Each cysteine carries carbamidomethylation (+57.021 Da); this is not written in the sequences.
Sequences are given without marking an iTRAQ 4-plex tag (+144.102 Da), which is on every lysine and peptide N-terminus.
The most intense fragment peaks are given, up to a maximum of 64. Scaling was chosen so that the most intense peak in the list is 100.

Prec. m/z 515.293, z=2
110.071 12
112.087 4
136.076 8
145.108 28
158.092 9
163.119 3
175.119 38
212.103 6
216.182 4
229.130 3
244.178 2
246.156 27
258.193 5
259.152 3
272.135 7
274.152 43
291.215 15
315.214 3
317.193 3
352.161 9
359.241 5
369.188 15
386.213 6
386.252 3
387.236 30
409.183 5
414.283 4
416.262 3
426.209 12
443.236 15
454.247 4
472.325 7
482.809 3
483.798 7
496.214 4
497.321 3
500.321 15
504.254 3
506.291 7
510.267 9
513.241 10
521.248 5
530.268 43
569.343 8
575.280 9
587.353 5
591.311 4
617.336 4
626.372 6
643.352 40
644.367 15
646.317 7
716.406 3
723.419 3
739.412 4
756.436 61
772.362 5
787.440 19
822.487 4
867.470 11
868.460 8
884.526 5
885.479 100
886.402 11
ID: ELLSGPNR
Confidence: secure
Elemental formula: C41[13C]3H76N13[15N]O14; Calculated monoisotopic mass: 1028.5736 Da; Matched intensity: 59%; Taxon: Mus musculus; Observed mass: 1028.571 Da
Matched peaks:
112.087 → Imm-R-NH3
145.108 → whole tag
158.092 → y_1-NH3
175.119 → y_1
212.103 → PN internal
246.156 → a_1
272.135 → y_2-NH3
274.152 → b_1
359.241 → a_2
369.188 → y_3-NH3
386.213 → y_3
387.236 → b_2
426.209 → y_4-NH3
443.236 → y_4
472.325 → a_3
500.321 → b_3
506.291 → precursor-H2O^2+
513.241 → y_5-NH3
530.268 → y_5
569.343 → b_4-H2O
587.353 → b_4
643.352 → y_6
644.367 → b_5
723.419 → b_6-H2O
739.412 → y_7-NH3
756.436 → y_7

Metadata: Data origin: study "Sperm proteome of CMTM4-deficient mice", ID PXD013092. The specimen is from Mus musculus. Conditions of this sample: material: sperm; itraq mix: Cmtm4 knockout and wild type. The enzyme used for digestion was trypsin. What were the spectra measured on? Q Exactive.